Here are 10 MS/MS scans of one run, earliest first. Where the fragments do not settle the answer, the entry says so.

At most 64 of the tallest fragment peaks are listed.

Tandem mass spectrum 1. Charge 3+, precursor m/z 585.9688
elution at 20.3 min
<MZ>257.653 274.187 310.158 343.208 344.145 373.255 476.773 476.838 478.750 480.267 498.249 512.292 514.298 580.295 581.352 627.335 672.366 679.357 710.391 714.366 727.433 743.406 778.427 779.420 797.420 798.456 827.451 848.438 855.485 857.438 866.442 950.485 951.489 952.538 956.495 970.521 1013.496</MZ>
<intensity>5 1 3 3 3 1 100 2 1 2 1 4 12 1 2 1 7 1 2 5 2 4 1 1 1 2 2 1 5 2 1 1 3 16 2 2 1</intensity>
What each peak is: {"257.653": "y4++", "498.249": "b7-H2O++", "514.298": "y4", "580.295": "prec-NH3+++", "581.352": "b3", "672.366": "y6", "710.391": "b4", "743.406": "y7", "779.420": "b5-H2O", "797.420": "b5", "866.442": "b6-H2O", "1013.496": "b7"}
Potential peptides:
- LIK[Biotin]ESSEASAPLER: 35%

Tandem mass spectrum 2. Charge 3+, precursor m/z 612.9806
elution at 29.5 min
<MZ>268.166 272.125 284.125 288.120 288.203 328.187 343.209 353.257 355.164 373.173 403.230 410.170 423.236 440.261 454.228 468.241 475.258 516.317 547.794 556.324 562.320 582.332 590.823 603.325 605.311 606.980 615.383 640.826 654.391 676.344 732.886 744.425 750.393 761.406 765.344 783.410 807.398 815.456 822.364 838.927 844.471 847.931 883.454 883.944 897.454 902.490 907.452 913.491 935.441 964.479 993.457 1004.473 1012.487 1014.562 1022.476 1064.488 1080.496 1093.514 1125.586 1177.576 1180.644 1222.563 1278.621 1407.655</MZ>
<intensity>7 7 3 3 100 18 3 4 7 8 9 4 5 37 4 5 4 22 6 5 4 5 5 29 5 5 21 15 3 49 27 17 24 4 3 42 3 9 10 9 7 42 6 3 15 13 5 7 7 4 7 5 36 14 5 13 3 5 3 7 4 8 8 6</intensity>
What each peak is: {"272.125": "b3", "288.120": "internal SAE", "288.203": "y2", "328.187": "internal VID", "355.164": "b4-H2O", "373.173": "b4", "403.230": "y3", "468.241": "b5-H2O", "516.317": "y4", "605.311": "y11++", "606.980": "prec-H2O+++", "615.383": "y5", "640.826": "y12++", "676.344": "y13++", "732.886": "y14++", "744.425": "y6", "765.344": "b8", "783.410": "y15++", "815.456": "y7", "822.364": "b9", "838.927": "y16-H2O++", "847.931": "y16++", "883.454": "y17++", "902.490": "y8", "907.452": "a10", "935.441": "b10", "1004.473": "b11-H2O", "1022.476": "b11", "1093.514": "b12", "1222.563": "b13"}
Potential peptides:
- AAETLAADGISAEVIDLR with a sodium ion in place of a proton (+21.982 Da); the site is not settled: 90%

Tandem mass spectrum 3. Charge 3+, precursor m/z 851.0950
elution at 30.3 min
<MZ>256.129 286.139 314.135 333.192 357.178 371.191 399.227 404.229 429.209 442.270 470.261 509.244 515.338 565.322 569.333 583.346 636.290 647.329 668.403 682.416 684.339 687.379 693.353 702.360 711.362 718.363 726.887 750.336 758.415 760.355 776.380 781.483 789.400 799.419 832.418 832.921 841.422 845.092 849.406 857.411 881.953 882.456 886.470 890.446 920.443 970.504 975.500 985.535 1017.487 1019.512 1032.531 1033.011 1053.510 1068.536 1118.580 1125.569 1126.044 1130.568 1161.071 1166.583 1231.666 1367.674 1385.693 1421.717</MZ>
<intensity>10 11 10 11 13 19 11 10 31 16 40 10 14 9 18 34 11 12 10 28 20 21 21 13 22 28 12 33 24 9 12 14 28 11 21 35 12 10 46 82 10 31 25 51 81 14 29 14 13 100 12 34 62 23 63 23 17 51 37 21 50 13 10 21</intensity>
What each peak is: {"256.129": "internal PGT", "314.135": "b3-H2O", "509.244": "b7++", "647.329": "y5", "684.339": "b11-H2O++", "693.353": "b11++", "702.360": "y13-H2O++", "711.362": "y13++", "718.363": "y6", "789.400": "y7", "845.092": "prec-H2O+++", "881.953": "b14++", "890.446": "y8", "1017.487": "b7", "1053.510": "y9", "1130.568": "b8", "1166.583": "y10", "1367.674": "b11-H2O", "1385.693": "b11", "1421.717": "y13"}
Potential peptides:
- TTEPHPK[Biotin]LPGTIYTAAEEIEK: 40%

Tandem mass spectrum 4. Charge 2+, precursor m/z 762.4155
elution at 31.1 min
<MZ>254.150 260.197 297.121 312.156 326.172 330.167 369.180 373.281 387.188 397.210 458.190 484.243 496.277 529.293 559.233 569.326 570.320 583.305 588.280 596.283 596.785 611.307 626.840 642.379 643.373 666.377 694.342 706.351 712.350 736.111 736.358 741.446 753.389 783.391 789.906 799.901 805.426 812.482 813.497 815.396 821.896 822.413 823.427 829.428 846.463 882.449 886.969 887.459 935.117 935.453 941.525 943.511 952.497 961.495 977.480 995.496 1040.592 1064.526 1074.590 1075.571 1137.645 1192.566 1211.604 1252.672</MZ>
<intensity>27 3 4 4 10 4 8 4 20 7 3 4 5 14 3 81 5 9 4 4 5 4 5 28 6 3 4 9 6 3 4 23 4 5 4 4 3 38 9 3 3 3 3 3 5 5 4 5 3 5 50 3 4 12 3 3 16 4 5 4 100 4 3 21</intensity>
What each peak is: {"254.150": "b3-H2O", "312.156": "internal DPV", "326.172": "internal LDP", "330.167": "internal TLD", "369.180": "b4-H2O", "387.188": "b4", "397.210": "internal PVEA", "484.243": "b5", "496.277": "internal PVEAV", "529.293": "y2", "569.326": "y8++", "583.305": "b6", "626.840": "y9++", "642.379": "y3", "694.342": "b7-H2O", "712.350": "b7", "741.446": "y4", "783.391": "b8", "812.482": "y5", "882.449": "b9", "941.525": "y6", "1040.592": "y7", "1137.645": "y8", "1252.672": "y9"}
Potential peptides:
- GTLDPVEAVLK[Biotin]R: 90%
Formula: C67H114N18O20S
Bonds covered: 8 of 11

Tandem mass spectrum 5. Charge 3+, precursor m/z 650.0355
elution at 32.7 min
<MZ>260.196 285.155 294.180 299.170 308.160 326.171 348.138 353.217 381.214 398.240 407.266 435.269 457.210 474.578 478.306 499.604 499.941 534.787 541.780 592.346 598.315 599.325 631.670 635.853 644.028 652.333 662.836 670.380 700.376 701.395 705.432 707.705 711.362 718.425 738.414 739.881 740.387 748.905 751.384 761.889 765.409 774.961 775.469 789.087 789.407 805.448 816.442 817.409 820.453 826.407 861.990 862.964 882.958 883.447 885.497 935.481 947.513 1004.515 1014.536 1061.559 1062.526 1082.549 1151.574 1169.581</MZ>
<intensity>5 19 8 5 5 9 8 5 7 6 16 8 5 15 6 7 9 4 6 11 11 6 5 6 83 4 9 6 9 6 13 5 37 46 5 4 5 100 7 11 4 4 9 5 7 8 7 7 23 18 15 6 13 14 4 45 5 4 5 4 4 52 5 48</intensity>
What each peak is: {"435.269": "y3", "635.853": "y8++", "644.028": "prec-H2O+++", "700.376": "y9++", "740.387": "y10-NH3++", "748.905": "y10++", "805.448": "y11++", "861.990": "y12++", "947.513": "internal PERPIK[Biotin]"}
Potential peptides:
- QPLIPERPIK[Biotin]DIFR: 30%

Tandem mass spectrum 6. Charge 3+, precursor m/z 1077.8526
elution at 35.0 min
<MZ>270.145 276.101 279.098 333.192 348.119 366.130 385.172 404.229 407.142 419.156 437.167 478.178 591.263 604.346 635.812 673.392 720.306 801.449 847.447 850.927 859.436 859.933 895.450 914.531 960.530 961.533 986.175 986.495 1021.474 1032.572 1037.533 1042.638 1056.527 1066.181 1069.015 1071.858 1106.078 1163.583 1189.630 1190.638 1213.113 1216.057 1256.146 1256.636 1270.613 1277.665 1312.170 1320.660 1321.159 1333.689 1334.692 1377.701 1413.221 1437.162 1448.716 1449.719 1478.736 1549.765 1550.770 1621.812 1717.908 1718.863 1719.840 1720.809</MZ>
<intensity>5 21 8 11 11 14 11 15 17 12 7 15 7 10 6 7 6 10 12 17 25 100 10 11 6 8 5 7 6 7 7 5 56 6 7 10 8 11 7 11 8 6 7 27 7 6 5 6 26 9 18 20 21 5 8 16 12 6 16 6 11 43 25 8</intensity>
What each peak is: nothing assigned
Potential peptides: unidentified

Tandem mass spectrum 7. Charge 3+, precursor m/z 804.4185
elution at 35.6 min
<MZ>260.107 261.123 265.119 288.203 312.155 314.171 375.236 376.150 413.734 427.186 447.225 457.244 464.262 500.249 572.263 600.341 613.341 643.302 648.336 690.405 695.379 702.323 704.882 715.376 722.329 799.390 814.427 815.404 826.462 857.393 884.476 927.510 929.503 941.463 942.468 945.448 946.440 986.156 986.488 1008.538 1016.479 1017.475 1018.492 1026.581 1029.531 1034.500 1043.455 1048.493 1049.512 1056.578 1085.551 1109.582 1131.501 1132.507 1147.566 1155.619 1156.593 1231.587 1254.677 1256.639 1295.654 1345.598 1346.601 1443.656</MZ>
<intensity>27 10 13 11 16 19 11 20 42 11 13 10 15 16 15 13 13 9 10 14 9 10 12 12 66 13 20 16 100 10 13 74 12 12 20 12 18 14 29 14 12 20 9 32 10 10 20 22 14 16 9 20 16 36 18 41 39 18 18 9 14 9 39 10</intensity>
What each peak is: {"288.203": "y2", "314.171": "b3", "375.236": "y3", "413.734": "y5++", "464.262": "y6++", "500.249": "b4", "613.341": "b5", "799.390": "b7", "826.462": "y5", "927.510": "y6", "1018.492": "b16++", "1026.581": "y7", "1043.455": "b9", "1155.619": "y8", "1254.677": "y9"}
Potential peptides:
- ALEWIADDELVEVTPK[Biotin]SIR selected as M+1: 90%
Formula: C108H172N26O34S
Bonds covered: 12 of 18

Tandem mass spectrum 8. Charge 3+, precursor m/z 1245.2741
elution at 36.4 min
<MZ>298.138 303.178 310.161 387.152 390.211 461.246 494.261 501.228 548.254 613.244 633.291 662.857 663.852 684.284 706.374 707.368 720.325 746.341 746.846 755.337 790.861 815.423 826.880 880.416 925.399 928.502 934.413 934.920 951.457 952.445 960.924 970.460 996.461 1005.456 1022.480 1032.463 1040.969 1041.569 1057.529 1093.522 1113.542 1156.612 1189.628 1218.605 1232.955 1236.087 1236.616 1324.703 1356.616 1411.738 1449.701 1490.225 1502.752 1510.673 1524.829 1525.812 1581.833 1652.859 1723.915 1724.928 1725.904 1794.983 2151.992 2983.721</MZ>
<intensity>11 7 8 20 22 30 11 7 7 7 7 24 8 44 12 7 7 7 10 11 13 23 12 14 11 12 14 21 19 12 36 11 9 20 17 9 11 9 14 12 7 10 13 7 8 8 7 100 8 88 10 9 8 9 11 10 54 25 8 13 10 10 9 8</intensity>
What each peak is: {"298.138": "internal PEA", "303.178": "y2", "387.152": "b4", "390.211": "y3", "461.246": "y4", "494.261": "internal PEAPV", "613.244": "b6", "662.857": "y10++", "684.284": "b7", "706.374": "y11++", "815.423": "y5", "880.416": "b9", "928.502": "y6", "951.457": "b10", "1022.480": "b11", "1041.569": "y7", "1093.522": "b12", "1156.612": "y8", "1189.628": "y23-H2O++", "1324.703": "y10", "1411.738": "y11", "1524.829": "y12", "1581.833": "y13", "1652.859": "y14", "1723.915": "y15", "1724.928": "y15 isotope", "1794.983": "y16", "2151.992": "b24"}
Potential peptides:
- AEGEPEAPVAAAEDTAAADTAAAAGLSPADLLK[Biotin]ASQR selected as M+1: 90%
Formula: C157H254N44O59S
Bonds covered: 21 of 36

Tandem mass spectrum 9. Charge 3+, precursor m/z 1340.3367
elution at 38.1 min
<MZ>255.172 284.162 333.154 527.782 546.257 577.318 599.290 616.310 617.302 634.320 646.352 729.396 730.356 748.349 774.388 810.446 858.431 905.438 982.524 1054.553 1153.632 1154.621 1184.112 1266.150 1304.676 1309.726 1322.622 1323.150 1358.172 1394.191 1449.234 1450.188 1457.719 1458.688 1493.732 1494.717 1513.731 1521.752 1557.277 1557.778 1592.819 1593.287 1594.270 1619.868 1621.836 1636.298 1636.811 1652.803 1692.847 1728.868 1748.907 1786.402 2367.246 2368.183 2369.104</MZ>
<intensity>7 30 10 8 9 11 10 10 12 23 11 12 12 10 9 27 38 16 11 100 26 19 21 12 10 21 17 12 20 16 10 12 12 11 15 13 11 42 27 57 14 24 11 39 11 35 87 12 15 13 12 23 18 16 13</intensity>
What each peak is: {"284.162": "b3-H2O", "333.154": "internal FNA", "527.782": "y9++", "546.257": "b5-NH3", "577.318": "y10++", "616.310": "b6-H2O", "617.302": "b6-NH3", "634.320": "b6", "646.352": "y5", "729.396": "b7-H2O", "810.446": "y15++", "858.431": "y7", "1054.553": "y9", "1153.632": "y10", "1184.112": "y21++", "1309.726": "y12", "1358.172": "y24++", "1449.234": "y26-NH3++", "1457.719": "y26++", "1521.752": "y28++", "1557.277": "y29++", "1557.778": "y29++ isotope", "1592.819": "y30++", "1619.868": "y15", "1636.298": "y31++", "1636.811": "y31++ isotope", "1692.847": "y32++", "1748.907": "y16", "2367.246": "y21"}
Potential peptides:
- STLFNALSAAGAQAANYPFC[Carbamidomethyl]TIEPNVGVVPVPDDRLDK selected as M+1: 55%
- STLFNALSAAGAQAAN[Deamidated]YPFC[Carbamidomethyl]TIEPNVGVVPVPDDRLDK: 30%

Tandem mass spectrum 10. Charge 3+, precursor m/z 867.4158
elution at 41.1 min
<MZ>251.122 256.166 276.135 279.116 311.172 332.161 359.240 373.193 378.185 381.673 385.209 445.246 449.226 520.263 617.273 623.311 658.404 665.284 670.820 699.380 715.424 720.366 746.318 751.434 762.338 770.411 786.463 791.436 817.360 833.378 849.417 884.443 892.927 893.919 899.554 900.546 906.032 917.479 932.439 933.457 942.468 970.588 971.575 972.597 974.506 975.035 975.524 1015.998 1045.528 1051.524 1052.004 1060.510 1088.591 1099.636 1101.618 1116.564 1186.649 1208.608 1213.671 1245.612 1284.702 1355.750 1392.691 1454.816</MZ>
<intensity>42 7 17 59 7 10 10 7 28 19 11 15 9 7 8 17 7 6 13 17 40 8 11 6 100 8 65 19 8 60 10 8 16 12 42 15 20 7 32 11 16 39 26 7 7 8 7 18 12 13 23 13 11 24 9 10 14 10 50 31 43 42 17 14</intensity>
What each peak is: {"332.161": "b3", "381.673": "y7++", "445.246": "b4", "665.284": "y6", "762.338": "y7", "770.411": "b7", "833.378": "y8", "917.479": "b8", "932.439": "y9", "1045.528": "b9", "1060.510": "y10", "1116.564": "b10", "1245.612": "b11", "1392.691": "b12"}
Potential peptides:
- APYLPLDFQAEFFQVAPAGMC[Carbamidomethyl]AR selected as M+1: 80%
- APYLPLDFQAEFFQ[Deamidated]VAPAGMC[Carbamidomethyl]AR: 10%

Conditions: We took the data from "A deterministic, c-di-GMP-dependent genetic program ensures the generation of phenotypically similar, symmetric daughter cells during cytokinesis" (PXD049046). Species sampled: Myxococcus xanthus. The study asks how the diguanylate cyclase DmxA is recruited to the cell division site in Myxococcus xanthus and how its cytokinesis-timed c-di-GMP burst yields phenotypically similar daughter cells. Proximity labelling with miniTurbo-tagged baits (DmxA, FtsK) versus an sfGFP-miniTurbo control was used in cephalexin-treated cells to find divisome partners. Conditions of this sample: material: cells; treatment: biotin 100 µM and cephalexin 35 µg/ml; time: 4 h; medium: 1% CTT liquid medium; extract: streptavidin enrichment of biotinylated proteins, on-bead tryptic digest. The proteins underwent trypsin digestion. Acquisition: HCD on Orbitrap Exploris 480.